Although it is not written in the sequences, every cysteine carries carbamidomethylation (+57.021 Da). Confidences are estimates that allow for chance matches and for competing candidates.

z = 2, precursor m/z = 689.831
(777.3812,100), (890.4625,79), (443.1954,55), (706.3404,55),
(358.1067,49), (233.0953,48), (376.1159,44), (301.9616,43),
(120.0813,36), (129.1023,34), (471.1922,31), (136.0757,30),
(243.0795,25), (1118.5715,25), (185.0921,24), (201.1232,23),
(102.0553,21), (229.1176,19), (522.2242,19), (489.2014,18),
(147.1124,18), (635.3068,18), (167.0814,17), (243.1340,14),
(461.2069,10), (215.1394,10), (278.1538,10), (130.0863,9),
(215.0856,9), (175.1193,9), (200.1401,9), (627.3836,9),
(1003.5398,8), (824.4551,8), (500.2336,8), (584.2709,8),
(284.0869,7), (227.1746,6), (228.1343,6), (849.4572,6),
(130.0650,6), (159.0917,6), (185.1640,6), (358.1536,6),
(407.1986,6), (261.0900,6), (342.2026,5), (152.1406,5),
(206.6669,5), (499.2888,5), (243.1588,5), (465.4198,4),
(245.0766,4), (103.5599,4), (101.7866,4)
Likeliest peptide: EMDIIAALDEMK
Reliability: 99%
Chemical formula: C58H99N13O21S2
Monoisotopic mass: 1377.6520 Da
Intensity explained: 66%
Cleavages seen: 10 of 11
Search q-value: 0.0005
Peak labels: 147.1124 = y_1, 278.1538 = y_2, 407.1986 = y_3, 522.2242 = y_4, 635.3068 = y_5, 706.3404 = y_6, 777.3812 = y_7, 890.4625 = y_8, 1003.5398 = y_9, 1118.5715 = y_10, 261.0900 = b_2, 376.1159 = b_3, 489.2014 = b_4, 129.1023 = y_1-H2O, 130.0863 = y_1-NH3, 243.0795 = b_2-H2O, 358.1067 = b_3-H2O, 471.1922 = b_4-H2O, 584.2709 = b_5-H2O, 102.0553 = a_1, 233.0953 = a_2, 461.2069 = a_4, 201.1232 = internal DI-CO, 227.1746 = internal II, 229.1176 = internal DI, 245.0766 = internal DE, 342.2026 = internal DII

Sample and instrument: In terms of species, the sample is from Arabidopsis thaliana. enzyme=trypsin. Mass spectrometer: Q Exactive HF. Fragmentation method: HCD.